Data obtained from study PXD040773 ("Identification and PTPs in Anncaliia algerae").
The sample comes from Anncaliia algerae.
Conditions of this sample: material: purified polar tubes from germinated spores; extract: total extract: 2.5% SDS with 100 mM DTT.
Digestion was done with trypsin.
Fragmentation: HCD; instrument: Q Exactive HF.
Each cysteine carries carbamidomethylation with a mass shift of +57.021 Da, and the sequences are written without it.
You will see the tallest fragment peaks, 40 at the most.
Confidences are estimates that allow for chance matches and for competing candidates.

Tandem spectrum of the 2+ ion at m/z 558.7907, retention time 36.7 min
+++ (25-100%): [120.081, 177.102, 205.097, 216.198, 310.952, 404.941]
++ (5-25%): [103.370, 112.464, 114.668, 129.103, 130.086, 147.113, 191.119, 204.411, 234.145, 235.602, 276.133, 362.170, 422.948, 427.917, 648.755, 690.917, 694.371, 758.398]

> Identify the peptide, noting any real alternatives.
#1 GFAFVDFVSK 99%

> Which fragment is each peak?
120.08: imm. F
177.10: a2
205.10: b2
694.37: y6
130.09: y1-17
147.11: y1
234.15: y2
129.10: y1-18
362.17: FVD internal
276.13: b3